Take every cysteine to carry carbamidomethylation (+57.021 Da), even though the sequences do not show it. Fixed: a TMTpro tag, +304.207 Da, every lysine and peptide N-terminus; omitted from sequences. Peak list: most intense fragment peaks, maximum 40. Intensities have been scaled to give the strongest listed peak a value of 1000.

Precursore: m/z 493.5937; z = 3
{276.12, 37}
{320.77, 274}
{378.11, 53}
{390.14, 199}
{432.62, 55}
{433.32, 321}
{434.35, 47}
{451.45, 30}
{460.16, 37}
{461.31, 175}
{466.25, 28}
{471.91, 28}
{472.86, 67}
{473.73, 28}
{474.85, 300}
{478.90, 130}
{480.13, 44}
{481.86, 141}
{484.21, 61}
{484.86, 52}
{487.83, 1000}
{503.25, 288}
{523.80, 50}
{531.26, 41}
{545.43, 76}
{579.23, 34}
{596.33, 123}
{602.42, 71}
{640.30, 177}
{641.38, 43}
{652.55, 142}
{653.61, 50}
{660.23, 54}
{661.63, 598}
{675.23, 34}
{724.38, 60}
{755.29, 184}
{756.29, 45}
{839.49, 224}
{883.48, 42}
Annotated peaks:
* 276.12 = y2
* 320.77 = y5++
* 378.11 = y6++
* 390.14 = y3
* 433.32 = b1
* 434.35 = b1 M+1
* 487.83 = p-H2O+++
* 503.25 = y4
* 523.80 = y8++
* 545.43 = b6++
* 596.33 = b2
* 602.42 = b7++
* 640.30 = y5
* 641.38 = y5 M+1
* 724.38 = b3
* 755.29 = y6
* 756.29 = y6 M+1
* 839.49 = b4
* 883.48 = y7
Putative IDs: {"QYQDHLNTR": 0.99}
Calculated mass: 1477.7598 Da
Mass error: -0.4 ppm
Explained intensity: 61%
Source protein: Spectrin beta chain, erythrocytic (SPTB, P11277)
Residues: 927-935

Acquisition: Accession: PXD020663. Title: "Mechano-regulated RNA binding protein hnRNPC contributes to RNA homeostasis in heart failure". Species of origin: Homo sapiens. The sample was digested using trypsin. Precursors were fragmented using CID; instrument: Orbitrap Fusion Lumos. Fragment tolerance: 0.5 m/z.